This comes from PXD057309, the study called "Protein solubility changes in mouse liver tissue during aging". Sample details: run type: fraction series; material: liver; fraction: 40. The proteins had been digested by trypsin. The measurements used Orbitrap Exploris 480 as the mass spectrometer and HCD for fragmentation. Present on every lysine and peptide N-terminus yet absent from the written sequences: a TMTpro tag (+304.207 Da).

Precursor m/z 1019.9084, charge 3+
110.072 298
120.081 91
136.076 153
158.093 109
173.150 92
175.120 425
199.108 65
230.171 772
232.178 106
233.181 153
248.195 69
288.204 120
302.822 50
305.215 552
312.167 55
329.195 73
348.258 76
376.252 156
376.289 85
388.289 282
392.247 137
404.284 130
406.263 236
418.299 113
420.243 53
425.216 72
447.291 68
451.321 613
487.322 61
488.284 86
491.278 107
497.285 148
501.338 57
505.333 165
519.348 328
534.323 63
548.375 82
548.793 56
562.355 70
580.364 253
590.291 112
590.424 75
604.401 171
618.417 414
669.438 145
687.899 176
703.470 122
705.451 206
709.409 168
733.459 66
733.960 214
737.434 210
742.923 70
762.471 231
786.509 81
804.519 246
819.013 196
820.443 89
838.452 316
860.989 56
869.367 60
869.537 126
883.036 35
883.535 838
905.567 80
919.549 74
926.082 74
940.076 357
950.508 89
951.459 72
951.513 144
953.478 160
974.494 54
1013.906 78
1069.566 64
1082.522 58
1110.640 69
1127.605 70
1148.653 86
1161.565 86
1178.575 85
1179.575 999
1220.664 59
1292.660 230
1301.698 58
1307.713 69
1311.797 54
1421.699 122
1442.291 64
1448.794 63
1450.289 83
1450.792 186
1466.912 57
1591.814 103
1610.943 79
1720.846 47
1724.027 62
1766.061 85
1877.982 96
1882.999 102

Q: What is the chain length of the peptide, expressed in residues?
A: 19 residues.

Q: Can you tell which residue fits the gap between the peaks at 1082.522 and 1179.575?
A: The residue matching the gap of 97.053 is proline (P), residue mass 97.053.

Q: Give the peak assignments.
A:
| m/z | ion |
|---|---|
| 451.321 | y1 +K |
| 580.364 | y2 +E |
| 709.409 | y3 +E |
| 838.452 | y4 +E |
| 953.478 | y5 +D |
| 1082.522 | y6 +E |
| 1179.575 | y7 +P |
| 590.291 | y7++ |
| 1292.660 | y8 +L |
| 1421.699 | y9 +E |
| 1591.814 | y11 +GL |
| 1720.846 | y12 +E |
| 1127.605 | y14++ +TK |
| 1220.664 | y16++ +SV |
| 406.263 | b1 +T |
| 519.348 | b2 +L |
| 618.417 | b3 +V |
| 705.451 | b4 +S |
| 804.519 | b5 +V |
| 905.567 | b6 +T |
| 669.438 | b7++ +K |
| 1466.912 | b8 +E |
| 733.960 | b8++ |
| 762.471 | b9++ +G |
| 819.013 | b10++ +L |
| 1766.061 | b11 +E |
| 883.535 | b11++ |
| 940.076 | b12++ +L |
| 1110.640 | b15++ +PED |
| 562.355 | y2-H2O |
| 820.443 | y4-H2O |
| 1161.565 | y7-H2O |
| 501.338 | b2-H2O |
| 786.509 | b5-H2O |
| 590.424 | a3 |
| 1013.906 | parent-H2O+++ |
| 305.215 | tag ion |

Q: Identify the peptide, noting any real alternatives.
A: TLVSVTKEGLELPEDEEEK [very high, 99%]

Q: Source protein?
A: Heat shock protein HSP 90-alpha (Hsp90aa1, P07901), residues 541 to 559.

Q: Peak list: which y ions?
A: y1, y2, y3, y4, y5, y6, y7, y8, y9, y11, y12, y14 and y16.